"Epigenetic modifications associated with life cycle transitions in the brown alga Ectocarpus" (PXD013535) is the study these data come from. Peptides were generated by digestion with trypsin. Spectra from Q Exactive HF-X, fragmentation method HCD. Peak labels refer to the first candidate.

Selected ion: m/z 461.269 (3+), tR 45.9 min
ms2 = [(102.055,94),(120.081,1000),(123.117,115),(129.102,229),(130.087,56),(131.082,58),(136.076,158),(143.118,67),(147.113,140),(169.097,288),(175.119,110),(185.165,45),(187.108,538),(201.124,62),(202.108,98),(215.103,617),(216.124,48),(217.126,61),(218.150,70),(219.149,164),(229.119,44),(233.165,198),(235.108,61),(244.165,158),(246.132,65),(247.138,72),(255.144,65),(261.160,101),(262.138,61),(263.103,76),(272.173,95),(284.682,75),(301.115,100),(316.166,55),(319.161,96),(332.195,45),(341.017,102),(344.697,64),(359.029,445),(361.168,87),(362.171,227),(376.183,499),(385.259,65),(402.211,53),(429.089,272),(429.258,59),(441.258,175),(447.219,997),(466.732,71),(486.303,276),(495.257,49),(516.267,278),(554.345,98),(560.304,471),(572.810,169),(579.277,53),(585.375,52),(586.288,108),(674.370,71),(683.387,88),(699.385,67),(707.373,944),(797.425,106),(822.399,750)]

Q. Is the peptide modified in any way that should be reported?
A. None to report.

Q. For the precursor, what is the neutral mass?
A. 1380.785 Da. Working: subtract the proton mass 1.00728 from the m/z, then multiply by 3.

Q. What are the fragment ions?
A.
175.119 → y1 +R
272.173 → y2 +P
385.259 → y3 +I
486.303 → y4 +T
585.375 → y5 +V
441.258 → b4
554.345 → b5 +L
683.387 → b6 +E
797.425 → b7 +N
255.144 → y2-NH3
120.081 → b2-NH3^2
102.055 → Imm-E

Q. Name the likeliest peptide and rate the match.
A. RVNALENVTIPR
Assignment confidence: very high
Could also be: n/a
Likely also present: VDFLAGGDK/2 at m/z 461.24, with y1 147.113, b2 215.103, y2 262.138, y3 319.161, b3 362.171, y4 376.183, y5 447.219, y6 560.304, y7 707.373, y8 822.399